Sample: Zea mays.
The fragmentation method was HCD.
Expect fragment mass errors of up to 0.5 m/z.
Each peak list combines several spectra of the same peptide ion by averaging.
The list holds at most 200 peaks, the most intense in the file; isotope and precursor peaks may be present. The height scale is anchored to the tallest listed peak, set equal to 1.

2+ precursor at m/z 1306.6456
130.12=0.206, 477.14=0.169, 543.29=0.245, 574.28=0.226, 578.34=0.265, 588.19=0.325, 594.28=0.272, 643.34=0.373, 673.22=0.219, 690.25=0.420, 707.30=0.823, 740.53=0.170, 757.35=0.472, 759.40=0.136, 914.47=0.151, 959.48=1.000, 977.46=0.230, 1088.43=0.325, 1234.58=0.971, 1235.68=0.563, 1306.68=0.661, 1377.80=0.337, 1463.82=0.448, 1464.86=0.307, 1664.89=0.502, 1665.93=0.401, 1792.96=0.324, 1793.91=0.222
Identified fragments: 130.12 is y1-NH3, 543.29 is b5-NH3, 643.34 is y6, 707.30 is b6, 740.53 is y7-NH3, 757.35 is y7, 959.48 is y9, 1234.58 is y11, 1235.68 is y11 13C, 1463.82 is y14, 1464.86 is y14 13C, 1664.89 is y16, 1665.93 is y16 13C, 1792.96 is y17, 1793.91 is y17 13C
Candidates, best first:
  TDLETFIQSNSAAFQSDNNLGLVK, highly likely
Modifications: none | Monoisotopic mass: 2611.2766 Da | Order taken from the database: T1-F6, S9-N10, S11-A13, F14-Q15, S16-D17, N19-K24